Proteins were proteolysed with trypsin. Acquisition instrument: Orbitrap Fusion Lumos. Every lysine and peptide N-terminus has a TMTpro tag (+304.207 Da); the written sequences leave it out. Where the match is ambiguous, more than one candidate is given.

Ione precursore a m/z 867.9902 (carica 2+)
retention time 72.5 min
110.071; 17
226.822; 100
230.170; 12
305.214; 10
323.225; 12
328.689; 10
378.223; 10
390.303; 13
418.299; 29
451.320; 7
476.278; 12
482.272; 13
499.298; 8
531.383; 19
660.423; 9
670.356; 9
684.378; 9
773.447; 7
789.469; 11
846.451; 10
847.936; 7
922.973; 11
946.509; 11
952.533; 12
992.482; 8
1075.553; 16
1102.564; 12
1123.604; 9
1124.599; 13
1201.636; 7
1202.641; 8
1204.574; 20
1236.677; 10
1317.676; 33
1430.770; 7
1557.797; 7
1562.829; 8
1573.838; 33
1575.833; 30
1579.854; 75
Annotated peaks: [(499.298, "y4"), (684.378, "y6"), (946.509, "y8"), (1075.553, "y9"), (1317.676, "y11"), (418.299, "b1"), (531.383, "b2"), (660.423, "b3"), (789.469, "b4"), (952.533, "b5"), (1236.677, "b8"), (482.272, "y4-NH3"), (390.303, "a1"), (305.214, "cleaved tag")]
Proposed peptides:
* LLEEYVGQPQVR | 99%
Chemical formula: C72[13C]7H128N18[15N]2O23
Theoretical neutral mass: 1733.9637 Da
Bonds covered: 7 of 11
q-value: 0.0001
Precursor neutral mass: 1733.966 Da
Residues the ladder does not order: G7-Q8, P9-R12